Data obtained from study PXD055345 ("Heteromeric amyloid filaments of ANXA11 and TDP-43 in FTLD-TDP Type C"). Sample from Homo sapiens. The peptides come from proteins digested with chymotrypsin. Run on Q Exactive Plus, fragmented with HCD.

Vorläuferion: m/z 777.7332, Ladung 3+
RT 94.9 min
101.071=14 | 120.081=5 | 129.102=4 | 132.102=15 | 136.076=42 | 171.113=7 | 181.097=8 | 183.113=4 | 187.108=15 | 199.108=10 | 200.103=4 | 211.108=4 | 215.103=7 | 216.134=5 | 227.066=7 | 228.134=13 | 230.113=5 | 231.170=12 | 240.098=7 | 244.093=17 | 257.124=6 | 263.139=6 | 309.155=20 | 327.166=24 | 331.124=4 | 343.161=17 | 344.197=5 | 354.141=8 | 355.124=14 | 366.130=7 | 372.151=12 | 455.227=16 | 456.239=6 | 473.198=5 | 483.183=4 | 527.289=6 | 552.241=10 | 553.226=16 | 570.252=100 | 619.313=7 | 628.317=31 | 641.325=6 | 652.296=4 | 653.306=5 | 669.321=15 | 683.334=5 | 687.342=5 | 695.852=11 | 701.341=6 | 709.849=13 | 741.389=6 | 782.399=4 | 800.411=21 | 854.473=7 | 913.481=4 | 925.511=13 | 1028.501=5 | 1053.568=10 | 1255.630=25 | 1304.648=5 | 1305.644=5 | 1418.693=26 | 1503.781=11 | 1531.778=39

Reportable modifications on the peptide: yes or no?
No modification to report.

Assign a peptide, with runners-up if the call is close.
{"LNDLERIAQSDYIPTQQDVL": "99%"}

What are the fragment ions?
570.252 = internal-PTQQD, 136.076 = Y immonium, 1531.778 = b13, 628.317 = b11²⁺, 1418.693 = b12, 1255.630 = b11, 327.166 = internal-PTQ, 800.411 = y7, 309.155 = internal-PTQ-H2O, 244.093 = internal-QD, 343.161 = b3, 455.227 = internal-PTQQ, 669.321 = internal-PTQQDV, 132.102 = y1, 187.108 = internal-DV-CO, 101.071 = Q immonium, 709.849 = b12²⁺, 228.134 = b2, 925.511 = b8, 372.151 = internal-QQD, 231.170 = y2, 1503.781 = a13, 199.108 = internal-PT, 1053.568 = b9, 181.097 = internal-PT-H2O, 215.103 = internal-DV, 619.313 = b11-H2O²⁺, 171.113 = internal-PT-CO, 854.473 = b7, 366.130 = internal-SDY, 741.389 = b6, 527.289 = b9²⁺, 257.124 = internal-QQ, 701.341 = b12-NH3²⁺, 473.198 = internal-TQQD, 230.113 = internal-TQ, 782.399 = y7-H2O, 331.124 = internal-QSD, 211.108 = b2-NH3, 200.103 = internal-AQ

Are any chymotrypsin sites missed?
3 (after L1, L4 and Y12).

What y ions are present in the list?
y1, y2 and y7.

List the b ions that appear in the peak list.
b2, b3, b6, b7, b8, b9, b11, b12 and b13.

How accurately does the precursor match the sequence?
The calculated m/z equals 777.7324; accordingly, the error equals +1.0 ppm.